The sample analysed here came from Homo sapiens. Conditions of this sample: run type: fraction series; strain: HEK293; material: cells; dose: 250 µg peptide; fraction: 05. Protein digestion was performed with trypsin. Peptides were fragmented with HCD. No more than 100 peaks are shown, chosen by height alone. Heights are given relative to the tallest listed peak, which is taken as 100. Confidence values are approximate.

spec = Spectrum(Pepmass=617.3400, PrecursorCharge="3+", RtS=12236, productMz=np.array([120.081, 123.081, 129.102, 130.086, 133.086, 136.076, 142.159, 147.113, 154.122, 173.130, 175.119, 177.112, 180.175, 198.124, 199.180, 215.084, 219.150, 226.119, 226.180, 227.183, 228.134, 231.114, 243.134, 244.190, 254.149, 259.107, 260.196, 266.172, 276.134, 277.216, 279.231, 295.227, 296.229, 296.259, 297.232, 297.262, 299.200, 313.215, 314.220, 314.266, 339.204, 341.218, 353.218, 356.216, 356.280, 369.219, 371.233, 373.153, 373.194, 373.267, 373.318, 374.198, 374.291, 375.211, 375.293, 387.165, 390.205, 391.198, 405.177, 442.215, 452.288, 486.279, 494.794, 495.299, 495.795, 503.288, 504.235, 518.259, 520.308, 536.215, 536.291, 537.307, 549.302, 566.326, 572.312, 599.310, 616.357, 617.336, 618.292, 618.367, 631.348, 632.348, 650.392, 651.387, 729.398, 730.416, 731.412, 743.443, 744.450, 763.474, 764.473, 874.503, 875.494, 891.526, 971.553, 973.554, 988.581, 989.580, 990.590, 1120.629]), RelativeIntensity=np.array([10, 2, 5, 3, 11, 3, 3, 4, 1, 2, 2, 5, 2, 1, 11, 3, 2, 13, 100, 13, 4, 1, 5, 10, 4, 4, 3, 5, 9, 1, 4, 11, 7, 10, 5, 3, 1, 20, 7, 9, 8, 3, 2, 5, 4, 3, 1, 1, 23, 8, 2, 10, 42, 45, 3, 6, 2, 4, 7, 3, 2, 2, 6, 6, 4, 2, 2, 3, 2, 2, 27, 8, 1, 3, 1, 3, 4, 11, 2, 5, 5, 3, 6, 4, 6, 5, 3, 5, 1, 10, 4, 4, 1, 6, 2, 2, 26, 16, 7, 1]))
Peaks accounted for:
* 147.11 = y1 +K
* 260.20 = y2 +L
* 537.31 = y4 +NY
* 650.39 = y5 +L
* 763.47 = y6 +L
* 891.53 = y7 +Q
* 988.58 = y8 +P
* 494.79 = y8(2+)
* 356.22 = b3 +ILE
* 503.29 = b4 +F
* 631.35 = b5 +Q
* 730.42 = b6 +V
* 129.10 = y1-18
* 130.09 = y1-17
* 874.50 = y7-17
* 971.55 = y8-17
* 486.28 = y8-17(2+)
* 199.18 = a2
* 120.08 = imm F
* 136.08 = imm Y
* 495.30 = y8(2+) iso1
* 632.35 = b5 iso1
* 764.47 = y6 iso1
* 989.58 = y8 iso1
* 990.59 = y8 iso2
Candidates, best first:
1. ILEFQVMPQLLNYLK as its M+1 isotope [75%]
2. ILEFQ(+0.98)VMPQLLNYLK [10%]
Deamidation and a 13C precursor both add about 1 Da.
Protein match: Programmed cell death protein 2 (PDCD2, Q16342) | Organism: Homo sapiens | Neutral mass: 1848.998 Da (M+1 peak)